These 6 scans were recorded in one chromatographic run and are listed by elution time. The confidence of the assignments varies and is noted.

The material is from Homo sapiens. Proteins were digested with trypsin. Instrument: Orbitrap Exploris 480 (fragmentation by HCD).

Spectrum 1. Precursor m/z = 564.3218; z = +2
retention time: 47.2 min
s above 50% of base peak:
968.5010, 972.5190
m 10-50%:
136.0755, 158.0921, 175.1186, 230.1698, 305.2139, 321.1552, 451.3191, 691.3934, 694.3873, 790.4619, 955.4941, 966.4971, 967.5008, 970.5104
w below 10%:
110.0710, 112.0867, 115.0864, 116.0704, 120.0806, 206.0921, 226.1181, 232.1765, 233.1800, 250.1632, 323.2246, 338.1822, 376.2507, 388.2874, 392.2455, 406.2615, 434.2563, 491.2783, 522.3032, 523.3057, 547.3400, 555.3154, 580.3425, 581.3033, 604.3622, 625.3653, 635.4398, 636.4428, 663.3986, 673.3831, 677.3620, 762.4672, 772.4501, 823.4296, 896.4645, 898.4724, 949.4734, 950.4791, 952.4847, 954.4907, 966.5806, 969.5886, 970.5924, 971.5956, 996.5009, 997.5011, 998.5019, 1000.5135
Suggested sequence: (tmtpro)-Q(deam)IGSVYR (99%)
PTMs: a TMTpro tag on the N-terminus and deamidation on Q1; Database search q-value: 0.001; Observed mass: 1126.629 Da
Peak identities: {"112.0867": "immonium R-NH3", "136.0755": "immonium Y", "158.0921": "y1-NH3+", "175.1186": "y1+", "305.2139": "cleaved tag", "321.1552": "y2-NH3+", "338.1822": "y2+", "406.2615": "a1+", "434.2563": "b1+", "547.3400": "b2+", "555.3154": "p-H2O++", "581.3033": "y5+", "604.3622": "b3+", "663.3986": "a4+", "673.3831": "b4-H2O+", "677.3620": "y6-NH3+", "691.3934": "b4+", "694.3873": "y6+", "762.4672": "a5+", "772.4501": "b5-H2O+", "790.4619": "b5+"}

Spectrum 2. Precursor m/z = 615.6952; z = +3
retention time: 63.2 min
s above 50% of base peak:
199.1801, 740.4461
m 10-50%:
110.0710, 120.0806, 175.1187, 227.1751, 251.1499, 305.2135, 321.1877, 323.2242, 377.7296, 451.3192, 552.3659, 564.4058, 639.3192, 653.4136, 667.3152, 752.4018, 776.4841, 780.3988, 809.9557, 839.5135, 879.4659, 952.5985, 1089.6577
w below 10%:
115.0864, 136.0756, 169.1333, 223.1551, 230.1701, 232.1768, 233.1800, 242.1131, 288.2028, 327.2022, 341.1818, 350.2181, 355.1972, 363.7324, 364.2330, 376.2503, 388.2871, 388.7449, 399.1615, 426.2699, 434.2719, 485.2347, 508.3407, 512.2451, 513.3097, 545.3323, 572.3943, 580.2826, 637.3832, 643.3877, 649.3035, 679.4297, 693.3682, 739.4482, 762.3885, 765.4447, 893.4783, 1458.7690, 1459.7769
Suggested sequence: LLSGGNTLHLVSTTK(tmtpro) (99%)
PTMs: a TMTpro tag on K15; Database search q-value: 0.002; Observed mass: 1844.064 Da
Peak identities: {"110.0710": "immonium H", "199.1801": "a2+", "223.1551": "int(LH-CO)", "227.1751": "b2+", "251.1499": "int(LH)", "305.2135": "cleaved tag", "350.2181": "int(HLV)", "364.2330": "int(LHL)", "451.3192": "y1+", "545.3323": "y7++", "552.3659": "y2+", "643.3877": "y9-H2O++", "653.4136": "y3+", "740.4461": "y4+", "809.9557": "y13++", "839.5135": "y5+", "893.4783": "b9+", "952.5985": "y6+", "1089.6577": "y7+"}

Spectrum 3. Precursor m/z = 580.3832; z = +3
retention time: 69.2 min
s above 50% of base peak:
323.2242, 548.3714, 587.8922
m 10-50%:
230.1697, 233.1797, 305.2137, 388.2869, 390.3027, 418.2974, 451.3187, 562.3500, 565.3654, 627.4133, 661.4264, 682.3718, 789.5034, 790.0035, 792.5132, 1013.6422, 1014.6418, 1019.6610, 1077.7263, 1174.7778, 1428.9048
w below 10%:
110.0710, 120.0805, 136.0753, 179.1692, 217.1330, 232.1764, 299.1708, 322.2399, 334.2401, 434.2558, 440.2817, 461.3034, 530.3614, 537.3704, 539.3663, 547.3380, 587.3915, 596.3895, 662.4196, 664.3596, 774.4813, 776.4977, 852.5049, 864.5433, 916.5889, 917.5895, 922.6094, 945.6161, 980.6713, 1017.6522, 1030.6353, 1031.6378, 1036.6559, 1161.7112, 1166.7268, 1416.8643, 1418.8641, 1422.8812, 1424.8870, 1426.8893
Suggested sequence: (tmtpro)-LFPPK(tmtpro)PK(tmtpro) (95%) / (tmtpro)-IFPPK(tmtpro)PK(tmtpro) (5%)
PTMs: a TMTpro tag on the N-terminus, a TMTpro tag on K5 and a TMTpro tag on K7; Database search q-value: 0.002; Observed mass: 1738.128 Da
Peak identities for the first candidate: {"120.0805": "immonium F", "305.2137": "cleaved tag", "390.3027": "a1+", "418.2974": "b1+", "451.3187": "y1+", "530.3614": "y2-H2O+", "537.3704": "a2+", "539.3663": "y4++", "548.3714": "y2+", "565.3654": "b2+", "587.8922": "y5++", "596.3895": "b5++", "627.4133": "int(PPK(tmtpro))", "661.4264": "y6++", "662.4196": "b3+", "774.4813": "int(FPPK(tmtpro))", "980.6713": "y3+", "1077.7263": "y4+", "1174.7778": "y5+"}

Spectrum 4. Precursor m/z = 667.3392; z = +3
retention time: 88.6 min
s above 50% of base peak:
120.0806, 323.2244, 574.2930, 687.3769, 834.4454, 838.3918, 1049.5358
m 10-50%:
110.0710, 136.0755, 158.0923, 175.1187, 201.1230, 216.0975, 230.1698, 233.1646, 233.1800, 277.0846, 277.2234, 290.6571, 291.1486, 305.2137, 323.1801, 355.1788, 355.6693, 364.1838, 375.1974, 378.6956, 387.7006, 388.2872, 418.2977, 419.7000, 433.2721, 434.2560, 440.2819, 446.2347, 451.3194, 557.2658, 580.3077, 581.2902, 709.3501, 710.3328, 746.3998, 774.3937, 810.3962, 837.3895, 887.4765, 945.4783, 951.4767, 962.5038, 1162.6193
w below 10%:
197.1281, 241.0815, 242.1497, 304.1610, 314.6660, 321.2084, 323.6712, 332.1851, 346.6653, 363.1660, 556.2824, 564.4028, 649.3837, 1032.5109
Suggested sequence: (tmtpro)-QM(ox)EQ(deam)ISQFLQAAER (55%) / (tmtpro)-Q(deam)M(ox)EQISQFLQAAER (45%)
Observed mass: 1998.996 Da
Peak identities for the first candidate: {"120.0806": "immonium F", "158.0923": "y1-NH3+", "175.1187": "y1+", "201.1230": "int(IS)", "216.0975": "int(SQ)", "242.1497": "int(LQ)", "277.0846": "int(M(ox)E)", "304.1610": "y2+", "305.2137": "cleaved tag", "363.1660": "int(SQF)", "375.1974": "y3+", "433.2721": "b1+", "446.2347": "y4+", "556.2824": "y5-H2O+", "557.2658": "y5-NH3+", "574.2930": "y5+", "580.3077": "b2+", "687.3769": "y6+", "709.3501": "b3+", "774.3937": "b4-CH4SO+", "810.3962": "a4+", "834.4454": "y7+", "838.3918": "b4+", "887.4765": "b5-CH4SO+", "945.4783": "y8-NH3+", "951.4767": "b5+", "962.5038": "y8+", "1032.5109": "y9-NH3+", "1049.5358": "y9+", "1162.6193": "y10+"}

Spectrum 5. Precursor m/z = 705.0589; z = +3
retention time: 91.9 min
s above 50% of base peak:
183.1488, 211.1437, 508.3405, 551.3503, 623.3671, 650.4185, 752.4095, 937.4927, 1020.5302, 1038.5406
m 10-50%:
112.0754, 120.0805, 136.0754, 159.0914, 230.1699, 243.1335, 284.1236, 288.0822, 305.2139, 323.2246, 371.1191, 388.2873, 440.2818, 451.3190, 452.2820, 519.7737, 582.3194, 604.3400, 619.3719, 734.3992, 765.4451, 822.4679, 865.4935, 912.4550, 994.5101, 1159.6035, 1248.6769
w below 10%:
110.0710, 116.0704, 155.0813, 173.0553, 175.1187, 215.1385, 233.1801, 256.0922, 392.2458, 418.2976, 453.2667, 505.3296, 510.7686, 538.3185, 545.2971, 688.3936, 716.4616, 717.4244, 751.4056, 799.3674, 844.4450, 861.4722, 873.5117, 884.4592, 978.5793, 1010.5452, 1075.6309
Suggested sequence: (tmtpro)-FVVDGDTPLIEN(deam)GK(tmtpro) (99%)
PTMs: a TMTpro tag on the N-terminus, deamidation on N12 and a TMTpro tag on K14; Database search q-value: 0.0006; Observed mass: 2112.155 Da
Peak identities: {"120.0805": "immonium F", "173.0553": "int(DG)", "183.1488": "int(PL-CO)", "211.1437": "int(PL)", "215.1385": "int(IE-CO)", "243.1335": "int(IE)", "288.0822": "int(DGD)", "305.2139": "cleaved tag", "451.3190": "y1+", "452.2820": "b1+", "453.2667": "int(PLIE)", "508.3405": "y2+", "538.3185": "y7++", "551.3503": "b2+", "623.3671": "y3+", "650.4185": "b3+", "734.3992": "y4-H2O+", "752.4095": "y4+", "765.4451": "b4+", "822.4679": "b5+", "865.4935": "y5+", "937.4927": "b6+", "978.5793": "y6+", "1010.5452": "a7+", "1020.5302": "b7-H2O+", "1038.5406": "b7+", "1075.6309": "y7+", "1248.6769": "b9+"}

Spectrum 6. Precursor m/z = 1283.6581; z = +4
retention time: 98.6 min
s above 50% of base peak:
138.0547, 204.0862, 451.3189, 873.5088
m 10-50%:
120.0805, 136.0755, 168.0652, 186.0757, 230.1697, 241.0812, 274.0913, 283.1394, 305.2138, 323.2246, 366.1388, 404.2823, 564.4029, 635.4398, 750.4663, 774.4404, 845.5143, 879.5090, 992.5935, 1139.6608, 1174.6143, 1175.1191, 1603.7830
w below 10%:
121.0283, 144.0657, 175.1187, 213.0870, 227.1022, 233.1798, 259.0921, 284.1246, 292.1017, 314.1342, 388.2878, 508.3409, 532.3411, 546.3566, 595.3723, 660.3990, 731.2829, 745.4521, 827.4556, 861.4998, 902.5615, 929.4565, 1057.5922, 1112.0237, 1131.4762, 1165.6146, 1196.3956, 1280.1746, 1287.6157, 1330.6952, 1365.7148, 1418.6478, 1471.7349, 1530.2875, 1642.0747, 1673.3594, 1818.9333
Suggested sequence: (tmtpro)-VQQNVPSGTDTGDPQSK(tmtpro)PLGDWAAGTM(ox)DPESSIFIEDAIK(tmtpro) at M+1 (50%) / (tmtpro)-VQQNVPSGTDTGDPQSK(tmtpro)PLGDW(ox)AAGTMDPESSIFIEDAIK(tmtpro) at M+1 (20%) / (tmtpro)-VQQNVPSGTDTGDPQSK(tmtpro)PLGDWAAGTMDP(ox)ESSIFIEDAIK(tmtpro) at M+1 (15%) / none of these (15%)
Observed mass: 5130.603 Da (M+1 peak)
Peak identities for the first candidate: {"120.0805": "immonium F", "213.0870": "int(DP)", "227.1022": "int(PE)", "305.2138": "cleaved tag", "314.1342": "int(PES)", "404.2823": "b1+", "451.3189": "y1+", "532.3411": "b2+", "564.4029": "y2+", "635.4398": "y3+", "660.3990": "b3+", "745.4521": "int(PQSK(tmtpro))", "750.4663": "y4+", "774.4404": "b4+", "845.5143": "a5+", "861.4998": "y5-H2O+", "873.5088": "b5+", "879.5090": "y5+", "992.5935": "y6+", "1057.5922": "b7+", "1139.6608": "y7+", "1165.6146": "b17-H2O++", "1174.6143": "b17++", "1175.1191": "b17++ isotope", "1330.6952": "b10+", "1365.7148": "b21++", "1471.7349": "b12-NH3+", "1603.7830": "b13+"}